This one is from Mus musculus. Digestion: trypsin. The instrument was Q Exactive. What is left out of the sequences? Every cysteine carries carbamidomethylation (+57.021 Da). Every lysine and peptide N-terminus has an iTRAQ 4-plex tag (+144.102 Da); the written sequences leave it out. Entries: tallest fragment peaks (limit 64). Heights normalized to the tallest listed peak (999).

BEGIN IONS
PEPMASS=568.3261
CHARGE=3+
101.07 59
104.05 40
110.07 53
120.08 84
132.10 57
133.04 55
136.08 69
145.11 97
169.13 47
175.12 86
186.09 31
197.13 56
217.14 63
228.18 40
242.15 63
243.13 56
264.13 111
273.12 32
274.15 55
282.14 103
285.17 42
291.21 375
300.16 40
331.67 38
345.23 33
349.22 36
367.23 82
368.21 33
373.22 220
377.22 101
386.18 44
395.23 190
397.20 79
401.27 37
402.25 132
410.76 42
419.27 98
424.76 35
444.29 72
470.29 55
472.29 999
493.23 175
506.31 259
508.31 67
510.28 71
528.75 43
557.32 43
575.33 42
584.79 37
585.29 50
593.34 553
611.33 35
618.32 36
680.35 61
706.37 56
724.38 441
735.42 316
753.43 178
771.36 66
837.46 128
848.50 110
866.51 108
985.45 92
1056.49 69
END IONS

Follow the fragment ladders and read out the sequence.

The precursor ion (m/z 568.3261, charge 3+) has a neutral mass of 1701.956 Da.

y ladder (C-terminus first), start = water + proton (19.018):
y1 291.21: +272.19 = K(+144.10)
y2 419.27: +128.06 = Q
y3 506.31: +87.04 = S
y4 593.34: +87.03 = S
y5 724.38: +131.04 = M
y6 837.46: +113.08 = L/I
Beyond the last y ion, up to the whole peptide (MH+): 865.50 = an unresolved gap

In the b series, reading runs from the N-terminus and begins at a proton (1.007):
b1 274.15: +273.14 = E with the terminal +144.10
b2 373.22: +99.07 = V
b3 472.29: +99.07 = V
b(n) 753.43: +281.14 = an unresolved gap
b(n) 866.51: +113.08 = L/I

Sequence with mass gaps: EVV{281.14}LLMSSQK. Read L as L or I.

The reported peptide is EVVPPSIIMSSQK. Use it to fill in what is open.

281.14: PPS, 281.138 by calculation
The peptide's calculated mass is 1701.958 Da.

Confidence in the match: high
Assignments: 472.29 is b3, 593.34 is y4, 724.38 is y5, 291.21 is y1, 735.42 is b6-H2O, 506.31 is y3, 373.22 is b2, 395.23 is int(PPSI), 753.43 is b6, 402.25 is y2-NH3, 837.46 is y6, 264.13 is int(PPS-H2O), 848.50 is b7-H2O, 866.51 is b7, 282.14 is int(PPS), 419.27 is y2, 145.11 is tag ion, 444.29 is a3, 508.31 is int(PPSII), 101.07 is immonium Q, 197.13 is int(VP), 706.37 is y5-H2O, 274.15 is b1, 169.13 is int(VP-CO), 575.33 is y4-H2O, 104.05 is immonium M, 401.27 is y2-H2O, 345.23 is a2